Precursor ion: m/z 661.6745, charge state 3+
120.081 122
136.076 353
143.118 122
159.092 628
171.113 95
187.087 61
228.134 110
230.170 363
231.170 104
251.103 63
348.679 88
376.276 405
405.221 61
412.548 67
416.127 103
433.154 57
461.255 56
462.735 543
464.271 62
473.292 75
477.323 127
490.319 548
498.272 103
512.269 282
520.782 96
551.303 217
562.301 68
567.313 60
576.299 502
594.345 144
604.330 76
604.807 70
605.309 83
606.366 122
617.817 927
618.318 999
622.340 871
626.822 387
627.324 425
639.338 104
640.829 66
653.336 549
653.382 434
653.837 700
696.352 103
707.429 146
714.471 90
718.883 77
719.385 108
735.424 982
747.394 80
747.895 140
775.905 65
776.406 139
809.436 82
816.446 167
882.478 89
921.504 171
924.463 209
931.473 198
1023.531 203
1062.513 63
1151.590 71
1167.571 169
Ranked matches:
  [TMT6plex]-SFSAIWMDYYNK[TMT6plex], confident, 99%
Formula: C88[13C]8H137N17[15N]2O24S
Error: +0.2 ppm
Bonds covered: 10 of 11
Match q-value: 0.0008
Protein's organism: Drosophila melanogaster
Measured neutral mass: 1982.002 Da
Peak annotations: imm(F) 120.081, imm(Y) 136.076, imm(W) 159.092, whole tag 230.170, y1 376.276, internal WMD 433.154, b2 464.271, y2-17 473.292, y2 490.319, b3 551.303, a4 594.345, b4-18 604.330, b4 622.340, y3 653.382, a5 707.429, b5 735.424, y4 816.446, b6 921.504, y5 931.473, y6 1062.513, b8 1167.571

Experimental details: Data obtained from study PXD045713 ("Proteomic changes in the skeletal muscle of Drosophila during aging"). Taxonomy: Drosophila melanogaster. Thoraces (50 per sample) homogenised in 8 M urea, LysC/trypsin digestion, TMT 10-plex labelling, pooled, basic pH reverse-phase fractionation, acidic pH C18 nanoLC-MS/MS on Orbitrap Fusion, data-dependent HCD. Experimental condition: run type: fraction series; strain: w1118; material: thorax (skeletal muscle), male; mixed conditions: age 1 week and 8 weeks; fraction: 13. The digest was prepared with trypsin. The peptide ions were fragmented by HCD; the mass spectrometer was Orbitrap Fusion.